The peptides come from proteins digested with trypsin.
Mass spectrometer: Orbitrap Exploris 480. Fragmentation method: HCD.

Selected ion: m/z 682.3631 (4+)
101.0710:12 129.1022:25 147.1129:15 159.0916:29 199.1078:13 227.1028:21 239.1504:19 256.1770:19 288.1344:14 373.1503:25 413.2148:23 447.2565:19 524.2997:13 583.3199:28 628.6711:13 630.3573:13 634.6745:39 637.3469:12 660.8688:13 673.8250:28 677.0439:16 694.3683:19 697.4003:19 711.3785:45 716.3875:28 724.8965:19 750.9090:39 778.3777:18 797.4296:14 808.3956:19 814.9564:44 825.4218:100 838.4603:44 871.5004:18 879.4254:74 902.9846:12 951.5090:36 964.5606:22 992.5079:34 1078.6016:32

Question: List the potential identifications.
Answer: VRPTEQNPEGGIQEINGPIHISNVK (99%)

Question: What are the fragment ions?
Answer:
  825.4218 b7
  711.3785 b6
  838.4603 y16 2+
  634.6745 y18 3+
  951.5090 y18 2+
  1078.6016 y10
  716.3875 y13-NH3 2+
  583.3199 b5
  129.1022 y1-H2O
  413.2148 b7 2+
  964.5606 y9
  227.1028 internal PE
  447.2565 y4
  239.1504 b2-NH3
  256.1770 b2
  697.4003 y6
  724.8965 y13 2+
  808.3956 b7-NH3
  147.1129 y1
  797.4296 a7
  660.8688 y12 2+
  199.1078 internal PT
  101.0710 imm(Q)
  902.9846 y17 2+